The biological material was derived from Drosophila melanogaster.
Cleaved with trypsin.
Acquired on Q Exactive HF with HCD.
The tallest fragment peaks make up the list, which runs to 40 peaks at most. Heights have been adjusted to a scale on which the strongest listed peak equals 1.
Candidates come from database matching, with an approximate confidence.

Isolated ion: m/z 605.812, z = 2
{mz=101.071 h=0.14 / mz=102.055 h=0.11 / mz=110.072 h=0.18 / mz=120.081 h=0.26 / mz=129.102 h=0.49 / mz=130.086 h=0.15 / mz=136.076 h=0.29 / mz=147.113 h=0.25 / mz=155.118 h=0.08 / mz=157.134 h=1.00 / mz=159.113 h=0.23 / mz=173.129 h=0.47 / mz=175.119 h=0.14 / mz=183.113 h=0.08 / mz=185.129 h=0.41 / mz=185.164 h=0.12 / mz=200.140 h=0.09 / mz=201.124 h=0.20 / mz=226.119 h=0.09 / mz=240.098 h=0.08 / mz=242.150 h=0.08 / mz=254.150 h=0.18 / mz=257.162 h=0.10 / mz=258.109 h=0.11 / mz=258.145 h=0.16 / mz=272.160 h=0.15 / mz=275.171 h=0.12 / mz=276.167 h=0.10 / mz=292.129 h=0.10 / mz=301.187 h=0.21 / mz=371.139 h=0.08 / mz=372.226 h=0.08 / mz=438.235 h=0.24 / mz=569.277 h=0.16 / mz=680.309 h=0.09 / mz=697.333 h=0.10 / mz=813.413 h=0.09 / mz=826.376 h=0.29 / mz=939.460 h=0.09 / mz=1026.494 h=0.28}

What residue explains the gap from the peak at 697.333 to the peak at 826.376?
The gap is 129.043, which matches glutamate (E), residue mass 129.043.

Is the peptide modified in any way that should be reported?
No, there is none to report.

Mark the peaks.
* 147.113 = y1
* 275.171 = y2
* 438.235 = y3
* 569.277 = y4
* 697.333 = y5
* 826.376 = y6
* 939.460 = y7
* 1026.494 = y8
* 185.129 = b2
* 272.160 = b3
* 129.102 = y1-H2O
* 130.086 = y1-NH3
* 257.162 = y2-H2O
* 258.145 = y2-NH3
* 680.309 = y5-NH3
* 254.150 = b3-H2O
* 157.134 = a2
* 173.129 = internal-LS-CO
* 183.113 = internal-LS-H2O
* 201.124 = internal-LS
* 240.098 = internal-EQ-H2O
* 258.109 = internal-EQ
* 292.129 = internal-YQ
* 101.071 = imm Q
* 102.055 = imm E
* 136.076 = imm Y

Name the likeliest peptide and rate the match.
ALSIEQMYQK
Posterior probability: 0.99